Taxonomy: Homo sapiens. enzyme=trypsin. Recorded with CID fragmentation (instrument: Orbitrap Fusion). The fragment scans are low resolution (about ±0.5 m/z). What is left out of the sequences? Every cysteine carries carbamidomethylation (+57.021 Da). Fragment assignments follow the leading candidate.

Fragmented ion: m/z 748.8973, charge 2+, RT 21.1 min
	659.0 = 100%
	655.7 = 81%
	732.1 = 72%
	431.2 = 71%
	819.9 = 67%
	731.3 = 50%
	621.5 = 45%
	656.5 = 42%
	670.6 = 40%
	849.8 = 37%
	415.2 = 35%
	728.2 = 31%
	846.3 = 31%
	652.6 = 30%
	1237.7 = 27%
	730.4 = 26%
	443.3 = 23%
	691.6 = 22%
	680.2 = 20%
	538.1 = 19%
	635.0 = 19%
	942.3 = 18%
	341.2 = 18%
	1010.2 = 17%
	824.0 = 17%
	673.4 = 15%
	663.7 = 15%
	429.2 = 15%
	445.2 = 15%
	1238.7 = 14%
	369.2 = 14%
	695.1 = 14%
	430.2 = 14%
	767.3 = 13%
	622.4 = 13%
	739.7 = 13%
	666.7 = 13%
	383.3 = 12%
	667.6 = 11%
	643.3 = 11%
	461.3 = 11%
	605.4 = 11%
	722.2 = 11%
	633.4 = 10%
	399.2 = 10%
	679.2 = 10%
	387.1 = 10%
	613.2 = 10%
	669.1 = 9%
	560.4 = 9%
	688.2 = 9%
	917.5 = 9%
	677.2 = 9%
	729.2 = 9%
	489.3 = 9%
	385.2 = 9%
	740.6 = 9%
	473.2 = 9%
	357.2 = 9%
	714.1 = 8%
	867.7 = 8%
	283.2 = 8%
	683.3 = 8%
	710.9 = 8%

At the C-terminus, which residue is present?
Residue: leucine or isoleucine (L/I).

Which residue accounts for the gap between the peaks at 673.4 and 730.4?
The two peaks differ by 57.0; this matches glycine (G), residue mass 57.0.

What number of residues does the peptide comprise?
Number of residues: 14.

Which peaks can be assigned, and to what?
y4 at 473.2 | y5 +S at 560.4 | y6 +L at 673.4 | y7 +G at 730.4 | y12^2 at 635.0 | y13^2 +L at 691.6 | b4 at 357.2 | b7 +CIH at 767.3 | b12 at 1237.7 | y3-18 at 341.2 | a5 at 489.3 | prec-18^2 at 739.7 | b12 13C at 1238.7

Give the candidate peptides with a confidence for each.
DLAGCIHGLSNVKL - very strong